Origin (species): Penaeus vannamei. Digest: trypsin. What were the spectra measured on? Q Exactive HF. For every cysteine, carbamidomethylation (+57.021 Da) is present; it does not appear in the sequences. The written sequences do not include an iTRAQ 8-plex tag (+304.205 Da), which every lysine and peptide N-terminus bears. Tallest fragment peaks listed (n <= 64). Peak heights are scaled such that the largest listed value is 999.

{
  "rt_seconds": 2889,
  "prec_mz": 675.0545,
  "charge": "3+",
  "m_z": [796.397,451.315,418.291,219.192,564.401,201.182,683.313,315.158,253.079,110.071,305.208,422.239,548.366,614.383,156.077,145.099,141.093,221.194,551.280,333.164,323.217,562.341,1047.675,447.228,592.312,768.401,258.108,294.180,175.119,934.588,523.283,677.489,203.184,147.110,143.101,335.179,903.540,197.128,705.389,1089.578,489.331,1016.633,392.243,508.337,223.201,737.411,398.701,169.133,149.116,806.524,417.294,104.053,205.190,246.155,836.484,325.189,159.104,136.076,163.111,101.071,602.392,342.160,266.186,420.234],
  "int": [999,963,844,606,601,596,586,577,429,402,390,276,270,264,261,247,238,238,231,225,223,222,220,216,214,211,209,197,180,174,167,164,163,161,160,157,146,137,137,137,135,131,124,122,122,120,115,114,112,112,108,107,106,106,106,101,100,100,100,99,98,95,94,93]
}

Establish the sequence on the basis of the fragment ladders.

The 3+ precursor ion, m/z 675.0545, has neutral mass 2022.142 Da.

y ions: C-terminus first, starting mass water plus a proton (19.018):
y1 451.315: +432.297 = K(+304.21)
y2 564.401: +113.086 = L/I
y3 677.489: +113.088 = L/I
y4 806.524: +129.035 = E
y5 934.588: +128.064 = Q
Whole peptide (MH+) minus the last y ion: 1088.56 = residues not identified by this step

With a proton (1.007) as the starting point, the b ladder from the N-terminus reads:
b1 392.243: +391.236 = S with the terminal +304.21
b2 523.283: +131.040 = M
b3 683.313: +160.030 = C(+57.02)
b4 796.397: +113.084 = L/I
b(n) 1089.578: +293.181 = residues not identified by this step

These singly charged ions give only part of the sequence: SMCL{293.181}QELLK. Each L may be isoleucine.

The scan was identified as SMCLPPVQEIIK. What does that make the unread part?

293.181 Da is PPV, whose residues add up to 293.174.
The peptide's calculated mass is 2022.147 Da.

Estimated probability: 0.99
Identified fragments:
  101.071 immonium Q
  104.053 immonium M
  294.180 internal-PPV
  392.243 b1
  422.239 internal-PPVQ
  451.315 y1
  523.283 b2
  551.280 internal-PPVQE
  564.401 y2
  614.383 y8(2+)
  677.489 y3
  683.313 b3
  768.401 a4
  796.397 b4
  806.524 y4
  934.588 y5
  1016.633 y6-NH3
  1089.578 b7